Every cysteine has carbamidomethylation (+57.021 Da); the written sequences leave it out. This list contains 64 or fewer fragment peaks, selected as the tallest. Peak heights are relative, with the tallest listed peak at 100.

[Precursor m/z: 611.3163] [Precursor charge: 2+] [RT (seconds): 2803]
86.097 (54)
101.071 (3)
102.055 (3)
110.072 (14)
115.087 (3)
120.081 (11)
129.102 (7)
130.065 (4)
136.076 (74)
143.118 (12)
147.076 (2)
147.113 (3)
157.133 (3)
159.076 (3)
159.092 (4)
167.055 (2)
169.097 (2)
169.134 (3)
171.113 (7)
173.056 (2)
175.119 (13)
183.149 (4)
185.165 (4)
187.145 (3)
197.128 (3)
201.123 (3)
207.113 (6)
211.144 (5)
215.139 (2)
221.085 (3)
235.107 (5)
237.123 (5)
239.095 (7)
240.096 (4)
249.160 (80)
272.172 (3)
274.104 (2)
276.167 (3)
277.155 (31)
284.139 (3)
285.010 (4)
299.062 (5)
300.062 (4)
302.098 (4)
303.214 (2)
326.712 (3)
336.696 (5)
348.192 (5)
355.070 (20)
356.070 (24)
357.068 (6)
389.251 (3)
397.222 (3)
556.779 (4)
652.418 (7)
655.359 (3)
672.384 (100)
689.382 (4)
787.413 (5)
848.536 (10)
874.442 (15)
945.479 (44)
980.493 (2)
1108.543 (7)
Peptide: LYASDPWLTR 0.99
Modifications: none
Calculated monoisotopic mass: 1220.6190 Da
Share of listed intensity explained: 68%
Backbone bonds with an ion: 8 of 9
Protein match: Uroporphyrin-III C-methyltransferase (hemD, Q0RS15)
Location: 93-102
Taxon: Frankia alni
Order not fixed by the main ion series: P6-W7
Annotation: y1 (175.12), y2 (276.17), y3 (389.25), y5 (672.38), y5^2 (336.70), y6 (787.41), y7 (874.44), y8 (945.48), y9 (1108.54), b2 (277.16), b3 (348.19), y5-NH3 (655.36), a2 (249.16), internal AS (159.08), internal LT-CO (187.15), internal LT-H2O (197.13), internal YA-CO (207.11), internal LT (215.14), internal YA (235.11), internal ASD (274.10), internal PW (284.14), internal PWL (397.22), Imm-L/I (86.10), Imm-Y (136.08), Imm-W (159.09)

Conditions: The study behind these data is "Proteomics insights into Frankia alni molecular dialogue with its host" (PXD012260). The sample was obtained from Frankia alni ACN14a. The enzyme used for digestion was trypsin. Spectra were acquired on Q Exactive.